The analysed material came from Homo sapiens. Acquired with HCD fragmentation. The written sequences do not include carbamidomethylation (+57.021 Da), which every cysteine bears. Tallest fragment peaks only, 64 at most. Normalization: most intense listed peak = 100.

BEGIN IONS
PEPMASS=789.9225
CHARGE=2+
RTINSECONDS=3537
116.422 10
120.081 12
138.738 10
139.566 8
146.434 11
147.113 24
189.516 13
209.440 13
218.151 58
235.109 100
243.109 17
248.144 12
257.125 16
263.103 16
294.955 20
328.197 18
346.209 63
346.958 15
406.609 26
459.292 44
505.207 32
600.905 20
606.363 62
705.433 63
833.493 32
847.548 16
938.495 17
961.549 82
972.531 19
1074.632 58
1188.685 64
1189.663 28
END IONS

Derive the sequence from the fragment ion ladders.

The precursor ion (m/z 789.9225, charge 2+) has a neutral mass of 1577.830 Da.

y ladder (C-terminus first), start = water + proton (19.018):
y1 147.113: +128.095 = K
y2 218.151: +71.038 = A
y3 346.209: +128.058 = Q
y4 459.292: +113.083 = L/I
y5 606.363: +147.071 = F
y6 705.433: +99.070 = V
y7 833.493: +128.060 = Q
y8 961.549: +128.056 = Q
y9 1074.632: +113.083 = L/I
y10 1188.685: +114.053 = N
From the final y ion to the full peptide (MH+): 390.15 = a gap (residues unknown)

b ions: N-terminus first, starting mass one proton (1.007):
b2 263.103: +262.096 = a gap that fits D + F, or M + M (order open)
b4 505.207: +242.104 = a gap that fits N + Q (order open)

The complement of y 1188.685 lies 128.06 from b 263.103: Q

Together the steps give [262.096]QNLQQVFLQAK, with each open stretch written as its mass. Mass does not tell L from I, so L stands for either.

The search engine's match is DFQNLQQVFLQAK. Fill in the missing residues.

DF accounts for the 262.096 gap (calc. 262.095).
Calculated mass 1577.820 Da; observed 1577.830 Da.

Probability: 0.99
Ion assignments:
ion	m/z
imm. F	120.081
y1	147.113
y2	218.151
a2	235.109
QN internal	243.109
QQ internal	257.125
b2	263.103
y3-H2O	328.197
y3	346.209
y4	459.292
b4	505.207
y5	606.363
y6	705.433
y7	833.493
y8	961.549
y9	1074.632
y10	1188.685